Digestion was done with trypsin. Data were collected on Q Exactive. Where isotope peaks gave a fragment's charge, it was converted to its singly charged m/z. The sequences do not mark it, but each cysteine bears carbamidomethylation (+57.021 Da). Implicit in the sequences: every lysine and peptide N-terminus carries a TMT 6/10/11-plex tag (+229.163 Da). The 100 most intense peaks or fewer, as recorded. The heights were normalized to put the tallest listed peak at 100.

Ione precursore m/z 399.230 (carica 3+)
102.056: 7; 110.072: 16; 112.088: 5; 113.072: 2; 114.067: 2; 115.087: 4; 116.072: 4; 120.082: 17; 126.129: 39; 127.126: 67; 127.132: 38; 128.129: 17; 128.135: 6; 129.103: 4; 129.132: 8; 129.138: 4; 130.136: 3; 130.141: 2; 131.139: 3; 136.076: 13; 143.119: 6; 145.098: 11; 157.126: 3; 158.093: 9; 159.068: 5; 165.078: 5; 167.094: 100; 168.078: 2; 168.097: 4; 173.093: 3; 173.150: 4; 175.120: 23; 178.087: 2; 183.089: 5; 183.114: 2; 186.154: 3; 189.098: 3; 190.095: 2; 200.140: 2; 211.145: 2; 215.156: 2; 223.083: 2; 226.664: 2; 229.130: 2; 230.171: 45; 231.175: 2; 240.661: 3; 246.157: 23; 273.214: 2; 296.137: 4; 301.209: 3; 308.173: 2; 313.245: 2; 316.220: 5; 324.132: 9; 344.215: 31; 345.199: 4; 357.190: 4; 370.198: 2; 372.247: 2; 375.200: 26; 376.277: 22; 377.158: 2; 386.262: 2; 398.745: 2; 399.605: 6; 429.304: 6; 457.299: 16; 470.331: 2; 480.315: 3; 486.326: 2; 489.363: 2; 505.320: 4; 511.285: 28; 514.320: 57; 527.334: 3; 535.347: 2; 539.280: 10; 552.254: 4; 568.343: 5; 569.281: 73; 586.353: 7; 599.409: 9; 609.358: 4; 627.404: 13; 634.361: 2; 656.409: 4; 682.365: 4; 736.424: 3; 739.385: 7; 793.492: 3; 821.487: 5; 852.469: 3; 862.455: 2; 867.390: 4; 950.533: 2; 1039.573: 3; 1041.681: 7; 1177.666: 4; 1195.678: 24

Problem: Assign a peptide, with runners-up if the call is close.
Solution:
* GGLGHDALAR - 0.95

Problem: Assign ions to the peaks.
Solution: 127.126 = tag reporter; 514.320 = b4+; 230.171 = whole tag; 126.129 = tag reporter; 127.132 = tag reporter; 344.215 = b2+; 511.285 = b9++; 1195.678 = parent+; 246.157 = y2+; 175.120 = y1+; 128.129 = tag reporter; 457.299 = b3+; 110.072 = immonium H; 158.093 = y1-NH3+; 324.132 = internal HDA; 129.132 = tag reporter; 739.385 = y7+; 429.304 = a3+; 128.135 = tag reporter; 112.088 = immonium R-NH3; 316.220 = a2+; 682.365 = y6+; 129.138 = tag reporter; 131.139 = tag reporter; 130.136 = tag reporter; 852.469 = y8+; 231.175 = whole tag isotope; 130.141 = tag reporter; 370.198 = y7++; 229.130 = y2-NH3+; 950.533 = b8+; 308.173 = internal LGH; 486.326 = a4+

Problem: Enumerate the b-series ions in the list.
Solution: b2, b3, b4, b8 and b9.

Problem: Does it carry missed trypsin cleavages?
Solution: None present.